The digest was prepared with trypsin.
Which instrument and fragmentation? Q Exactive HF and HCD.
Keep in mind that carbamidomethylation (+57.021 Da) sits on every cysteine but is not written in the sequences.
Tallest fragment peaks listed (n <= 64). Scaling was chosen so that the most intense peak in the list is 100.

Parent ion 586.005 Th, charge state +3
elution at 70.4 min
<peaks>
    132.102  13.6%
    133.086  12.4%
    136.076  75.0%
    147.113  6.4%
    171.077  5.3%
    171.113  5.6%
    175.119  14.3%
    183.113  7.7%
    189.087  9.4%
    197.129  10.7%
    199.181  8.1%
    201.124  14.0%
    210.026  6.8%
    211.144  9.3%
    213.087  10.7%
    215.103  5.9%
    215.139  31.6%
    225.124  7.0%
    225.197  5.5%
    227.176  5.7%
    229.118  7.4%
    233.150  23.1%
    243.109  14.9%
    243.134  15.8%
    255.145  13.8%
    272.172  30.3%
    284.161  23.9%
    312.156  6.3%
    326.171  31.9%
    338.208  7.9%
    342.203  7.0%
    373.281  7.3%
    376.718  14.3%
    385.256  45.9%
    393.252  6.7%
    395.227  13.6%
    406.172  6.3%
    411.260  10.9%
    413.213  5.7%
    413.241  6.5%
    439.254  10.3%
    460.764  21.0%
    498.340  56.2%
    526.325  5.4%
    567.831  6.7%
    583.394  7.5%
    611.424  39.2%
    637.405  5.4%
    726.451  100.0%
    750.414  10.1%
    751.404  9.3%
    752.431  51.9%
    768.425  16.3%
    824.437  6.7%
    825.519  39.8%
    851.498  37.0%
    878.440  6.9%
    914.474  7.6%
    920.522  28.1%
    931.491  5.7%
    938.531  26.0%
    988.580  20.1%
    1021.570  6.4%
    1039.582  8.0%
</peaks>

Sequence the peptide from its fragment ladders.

The precursor m/z of 586.005 at charge 3+ translates to a neutral mass of 1754.993 Da.

The y-ion series, read from the C-terminus, with a start of 19.018 (water plus a proton):
y1 175.119: +156.101 = R
y2 272.172: +97.053 = P
y3 385.256: +113.084 = L/I
y4 498.340: +113.084 = L/I
y5 611.424: +113.084 = L/I
y6 726.451: +115.027 = D
y7 825.519: +99.068 = V
y8 988.580: +163.061 = Y
From the last y ion to the intact peptide (MH+): 767.42 = unidentified residues

b series, read from the N-terminus, starting from a proton (1.007):
b2 243.134: +242.127 = a gap (could be E + L/I, or K + N, in either order)
b4 413.241: +170.107 = a gap (could be A + V, or G + L/I, in either order)
b5 526.325: +113.084 = L/I
b7 768.425: +242.100 = a gap (could be N + Q, in either order)
b8 931.491: +163.066 = Y

So far the sequence reads {242.127}{170.107}L{242.100}YVDLLLPR, with masses in place of the unread parts. Each L may be isoleucine.

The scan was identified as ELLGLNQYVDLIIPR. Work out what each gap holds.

The gap of 242.127 is EL, calculated 242.127.
The gap of 170.107 is LG, calculated 170.106.
The gap of 242.100 is NQ, calculated 242.102.
Total: 1754.993 Da calculated, 1754.993 Da from the precursor.

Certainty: 99%
Peaks accounted for:
mz,ion
175.119,y1+
272.172,y2+
385.256,y3+
498.340,y4+
611.424,y5+
726.451,y6+
825.519,y7+
988.580,y8+
243.134,b2+
413.241,b4+
526.325,b5+
768.425,b7+
931.491,b8+
255.145,y2-NH3+
225.124,b2-H2O+
338.208,b3-H2O+
395.227,b4-H2O+
750.414,b7-H2O+
751.404,b7-NH3+
215.139,a2+
171.113,int LG
199.181,int LL-CO
201.124,int DL-CO
211.144,int IP
215.103,int VD
227.176,int LL
229.118,int DL
243.109,int NQ
342.203,int DLI
406.172,int NQY
413.213,int GLNQ
136.076,imm. Y